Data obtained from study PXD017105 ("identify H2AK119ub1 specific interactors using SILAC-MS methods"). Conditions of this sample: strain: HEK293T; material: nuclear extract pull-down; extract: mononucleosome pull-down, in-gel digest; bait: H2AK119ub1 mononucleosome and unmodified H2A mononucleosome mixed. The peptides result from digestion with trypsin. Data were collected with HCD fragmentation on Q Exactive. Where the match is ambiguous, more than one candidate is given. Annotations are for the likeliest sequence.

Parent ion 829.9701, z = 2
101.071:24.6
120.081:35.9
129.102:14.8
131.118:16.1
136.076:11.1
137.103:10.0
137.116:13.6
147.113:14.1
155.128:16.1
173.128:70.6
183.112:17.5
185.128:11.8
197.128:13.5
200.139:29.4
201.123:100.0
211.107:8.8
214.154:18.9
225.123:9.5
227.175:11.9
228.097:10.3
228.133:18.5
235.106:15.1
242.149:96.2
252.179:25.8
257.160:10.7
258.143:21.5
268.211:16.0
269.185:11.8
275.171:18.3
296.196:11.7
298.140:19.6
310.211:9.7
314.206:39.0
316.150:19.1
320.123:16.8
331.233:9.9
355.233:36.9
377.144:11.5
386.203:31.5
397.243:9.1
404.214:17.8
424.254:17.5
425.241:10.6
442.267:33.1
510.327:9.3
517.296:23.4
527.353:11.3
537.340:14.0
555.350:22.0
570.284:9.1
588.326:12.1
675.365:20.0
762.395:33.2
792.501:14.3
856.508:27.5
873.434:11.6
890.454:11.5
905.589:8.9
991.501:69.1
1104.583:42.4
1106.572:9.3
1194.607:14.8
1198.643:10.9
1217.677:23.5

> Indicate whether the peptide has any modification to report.
No reportable modification.

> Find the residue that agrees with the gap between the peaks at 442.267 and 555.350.
Gap of 113.083 observed, consistent with residue mass 113.084 for leucine or isoleucine (L/I).

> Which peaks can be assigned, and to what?
immonium Q at 101.071; y1-H2O at 129.102; y1 at 147.113; a2 at 173.128; b2-H2O at 183.112; int AL at 185.128; b2 at 201.123; int LQ-CO at 214.154; int LL at 227.175; int LQ at 242.149; y2-H2O at 257.160; y2-NH3 at 258.143; y2 at 275.171; b3-H2O at 296.196; b3 at 314.206; int LLQ at 355.233; y3-H2O at 386.203; y3 at 404.214; b4-H2O at 424.254; b4-NH3 at 425.241; b4 at 442.267; y4 at 517.296; a5 at 527.353; b5-H2O at 537.340; b5 at 555.350; y5 at 588.326; y6 at 675.365; y7 at 762.395; y8-NH3 at 873.434; y8 at 890.454; y9 at 991.501; y10 at 1104.583; y11 at 1217.677

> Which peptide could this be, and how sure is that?
#1 SLLQLITQSSALEQK - 99%

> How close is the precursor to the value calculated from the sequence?
Theory gives m/z 829.9698; the error is then +0.4 ppm.